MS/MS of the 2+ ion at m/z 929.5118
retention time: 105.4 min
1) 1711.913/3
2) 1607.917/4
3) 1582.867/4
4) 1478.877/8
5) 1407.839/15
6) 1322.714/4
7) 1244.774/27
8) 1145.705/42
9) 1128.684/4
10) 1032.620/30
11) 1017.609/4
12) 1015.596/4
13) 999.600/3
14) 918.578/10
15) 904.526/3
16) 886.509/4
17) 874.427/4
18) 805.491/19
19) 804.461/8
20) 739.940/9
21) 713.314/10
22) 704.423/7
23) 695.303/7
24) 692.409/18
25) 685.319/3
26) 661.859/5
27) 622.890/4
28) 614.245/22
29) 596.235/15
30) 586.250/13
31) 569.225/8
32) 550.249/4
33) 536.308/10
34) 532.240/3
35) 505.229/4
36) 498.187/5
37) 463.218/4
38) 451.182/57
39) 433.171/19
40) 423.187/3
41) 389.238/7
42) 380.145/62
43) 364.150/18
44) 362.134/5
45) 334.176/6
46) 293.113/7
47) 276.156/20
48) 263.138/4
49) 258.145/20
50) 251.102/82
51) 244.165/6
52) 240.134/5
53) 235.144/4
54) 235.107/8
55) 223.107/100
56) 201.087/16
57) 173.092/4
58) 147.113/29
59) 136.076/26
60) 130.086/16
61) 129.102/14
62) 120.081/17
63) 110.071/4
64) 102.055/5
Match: SYEAYVLNIIRFLEK
P(correct): 99%
Calculated mass: 1857.0036 Da
Error: +2.9 ppm
Explained intensity: 94%
Cleavages seen: 13 of 14
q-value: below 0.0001
Protein's organism: Mus musculus
Stretches of unproven order: S1-Y2
What each peak is: 102.055 -> immonium E | 120.081 -> immonium F | 129.102 -> y1-H2O | 130.086 -> y1-NH3 | 136.076 -> immonium Y | 147.113 -> y1 | 173.092 -> EA-CO internal | 201.087 -> EA internal | 223.107 -> a2 | 235.107 -> AY internal | 235.144 -> YV-CO internal | 251.102 -> b2 | 258.145 -> y2-H2O | 263.138 -> YV internal | 276.156 -> y2 | 293.113 -> YE internal | 334.176 -> AYV internal | 362.134 -> b3-H2O | 364.150 -> YEA internal | 380.145 -> b3 | 389.238 -> y3 | 423.187 -> a4 | 433.171 -> b4-H2O | 451.182 -> b4 | 463.218 -> EAYV internal | 536.308 -> y4 | 586.250 -> a5 | 596.235 -> b5-H2O | 614.245 -> b5 | 622.890 -> y10++ | 661.859 -> b11++ | 685.319 -> a6 | 692.409 -> y5 | 695.303 -> b6-H2O | 704.423 -> y11++ | 713.314 -> b6 | 739.940 -> y12++ | 804.461 -> y13++ | 805.491 -> y6 | 918.578 -> y7 | 1015.596 -> y8-NH3 | 1032.620 -> y8 | 1128.684 -> y9-NH3 | 1145.705 -> y9 | 1244.774 -> y10 | 1322.714 -> b11 | 1407.839 -> y11 | 1478.877 -> y12 | 1582.867 -> b13 | 1607.917 -> y13 | 1711.913 -> b14

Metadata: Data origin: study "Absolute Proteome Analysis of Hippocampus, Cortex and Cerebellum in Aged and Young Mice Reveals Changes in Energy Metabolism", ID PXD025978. This one is from Mus musculus. Conditions of this sample: strain: C57BL/10J; extract: SDS lysate, MED FASP LysC and trypsin digest. The peptides result from digestion with trypsin. Instrument used: Q Exactive HF. Fragmentation used: HCD.